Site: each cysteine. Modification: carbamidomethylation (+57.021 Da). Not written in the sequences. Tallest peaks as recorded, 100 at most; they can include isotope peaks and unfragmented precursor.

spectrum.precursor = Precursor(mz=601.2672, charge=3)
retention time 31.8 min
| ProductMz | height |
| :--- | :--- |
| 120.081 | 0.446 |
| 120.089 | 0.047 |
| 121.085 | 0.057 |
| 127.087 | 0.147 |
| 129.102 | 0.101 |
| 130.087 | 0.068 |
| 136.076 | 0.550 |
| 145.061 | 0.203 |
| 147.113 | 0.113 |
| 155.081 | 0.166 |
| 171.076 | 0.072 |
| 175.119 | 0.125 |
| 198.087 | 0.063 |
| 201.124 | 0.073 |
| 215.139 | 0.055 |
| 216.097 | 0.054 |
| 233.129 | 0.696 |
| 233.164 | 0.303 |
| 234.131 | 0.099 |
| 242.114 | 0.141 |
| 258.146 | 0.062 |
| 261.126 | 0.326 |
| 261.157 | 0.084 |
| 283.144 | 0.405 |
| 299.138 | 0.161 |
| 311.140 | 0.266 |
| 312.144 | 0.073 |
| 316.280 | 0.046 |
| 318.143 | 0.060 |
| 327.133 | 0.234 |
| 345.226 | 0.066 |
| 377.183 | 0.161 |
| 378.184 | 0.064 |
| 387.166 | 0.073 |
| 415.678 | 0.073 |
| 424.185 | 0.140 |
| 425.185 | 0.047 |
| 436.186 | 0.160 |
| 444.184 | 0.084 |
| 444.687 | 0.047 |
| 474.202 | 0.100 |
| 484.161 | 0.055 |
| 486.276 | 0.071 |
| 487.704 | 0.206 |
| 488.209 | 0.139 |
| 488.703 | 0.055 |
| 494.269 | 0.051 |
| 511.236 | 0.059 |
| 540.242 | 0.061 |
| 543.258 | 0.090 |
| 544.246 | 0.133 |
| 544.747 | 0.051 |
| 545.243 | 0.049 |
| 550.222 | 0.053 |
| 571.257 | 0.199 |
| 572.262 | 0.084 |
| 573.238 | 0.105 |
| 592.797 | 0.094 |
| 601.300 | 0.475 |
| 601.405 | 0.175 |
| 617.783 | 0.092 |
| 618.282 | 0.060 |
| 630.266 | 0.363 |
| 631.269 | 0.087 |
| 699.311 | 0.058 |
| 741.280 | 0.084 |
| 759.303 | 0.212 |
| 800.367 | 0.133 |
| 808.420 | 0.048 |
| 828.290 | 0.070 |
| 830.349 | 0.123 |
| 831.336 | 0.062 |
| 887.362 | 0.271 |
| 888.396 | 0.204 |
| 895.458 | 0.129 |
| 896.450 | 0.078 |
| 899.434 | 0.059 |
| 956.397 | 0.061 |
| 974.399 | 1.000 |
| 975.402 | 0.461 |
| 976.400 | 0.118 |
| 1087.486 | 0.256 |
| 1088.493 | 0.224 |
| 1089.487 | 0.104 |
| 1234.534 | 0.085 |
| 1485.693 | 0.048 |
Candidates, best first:
* SGPYYFISGAEGHCEK (0.99)
Elemental formula: C80H112N20O26S; Theoretical neutral mass: 1800.7777 Da; Mass error: +1.1 ppm; Intensity explained: 67%; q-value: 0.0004; Order taken from the database: S1-G2, C14-E15
Fragment matches: 974.399 [y9], 136.076 [Imm-Y], 975.402 [y9 isotope], 120.081 [Imm-F], 283.144 [int YF-CO], 630.266 [y5], 887.362 [y8], 311.140 [int YF], 1087.486 [y10], 327.133 [int YY], 1088.493 [y10 isotope], 759.303 [y6], 487.704 [y9²⁺], 145.061 [b2], 571.257 [int PYYF], 155.081 [int GP], 299.138 [int YY-CO], 436.186 [y3], 127.087 [int GP-CO], 242.114 [b3], 424.185 [int PYY], 488.209 [y9²⁺ isotope], 544.246 [y10²⁺], 830.349 [y7], 976.400 [y9 2nd isotope], 147.113 [y1], 573.238 [y4], 1089.487 [y10 2nd isotope], 129.102 [y1-H2O], 474.202 [int YYF], 617.783 [y11²⁺], 631.269 [y5 isotope], 444.184 [y8²⁺], 572.262 [int PYYF isotope], 312.144 [int YF isotope], 201.124 [int IS], 387.166 [b4-H2O], 415.678 [y7²⁺], 130.087 [y1-NH3], 198.087 [int SGA-H2O], 258.146 [y2-H2O], 956.397 [y9-H2O], 318.143 [int GPY], 618.282 [y11²⁺ isotope], 699.311 [y12²⁺], 121.085 [Imm-F isotope], 484.161 [int EGHC], 216.097 [int SGA], 550.222 [b5-H2O], 544.747 [y10²⁺ isotope], 444.687 [y8²⁺ isotope], 425.185 [int PYY isotope]

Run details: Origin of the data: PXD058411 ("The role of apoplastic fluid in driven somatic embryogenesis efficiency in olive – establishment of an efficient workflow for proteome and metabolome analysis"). The biological source of the sample is Olea europaea subsp. europaea. Sample details: strain: cultivar Galega vulgar, embryogenic line; material: conditioned culture medium (secretome). Protein digestion was performed with trypsin. Instrument = Orbitrap Exploris 240.